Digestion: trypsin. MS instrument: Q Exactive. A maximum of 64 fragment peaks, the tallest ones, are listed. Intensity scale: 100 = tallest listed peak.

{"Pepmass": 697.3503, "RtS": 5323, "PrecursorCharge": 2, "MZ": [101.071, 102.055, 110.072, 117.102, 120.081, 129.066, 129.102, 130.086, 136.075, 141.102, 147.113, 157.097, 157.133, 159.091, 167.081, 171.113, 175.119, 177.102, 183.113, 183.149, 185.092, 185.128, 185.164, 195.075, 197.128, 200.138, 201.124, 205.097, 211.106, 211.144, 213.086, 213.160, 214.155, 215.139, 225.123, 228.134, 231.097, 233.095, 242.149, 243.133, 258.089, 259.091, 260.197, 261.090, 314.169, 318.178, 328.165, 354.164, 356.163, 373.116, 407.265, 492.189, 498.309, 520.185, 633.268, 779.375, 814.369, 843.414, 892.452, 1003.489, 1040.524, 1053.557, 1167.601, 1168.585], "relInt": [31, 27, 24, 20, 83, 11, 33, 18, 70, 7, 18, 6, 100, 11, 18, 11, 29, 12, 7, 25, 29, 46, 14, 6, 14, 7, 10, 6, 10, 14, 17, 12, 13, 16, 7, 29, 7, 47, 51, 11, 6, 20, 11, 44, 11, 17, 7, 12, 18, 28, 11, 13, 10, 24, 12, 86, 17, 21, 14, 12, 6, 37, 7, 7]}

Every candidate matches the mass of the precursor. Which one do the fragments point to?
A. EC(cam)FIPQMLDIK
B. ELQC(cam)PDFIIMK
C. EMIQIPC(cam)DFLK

Which one? C, EMIQIPC(cam)DFLK. Matches (b and y ions) = 2 for A, 2 for B and 6 for C.

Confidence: secure
Matched peaks: y6 = 779.375; imm F = 120.081; a2 = 233.095; b2 = 261.090; y1-H2O = 129.102; imm Q = 101.071; int(PC(cam)D) = 373.116; a1 = 102.055; int(PC(cam)DF) = 520.185; y1 = 147.113; y1-NH3 = 130.086; b3-H2O = 356.163; y7 = 892.452; int(PC(cam)DFL) = 633.268; y8-NH3 = 1003.489; y2 = 260.197; y3 = 407.265
Likely interfering peptide: AIEELGFYNPLTDETHLK/3 at m/z 697.35, with b2 = 185.128; b3 = 314.169; y7 = 843.414; y9 = 1053.557; y10 = 1167.601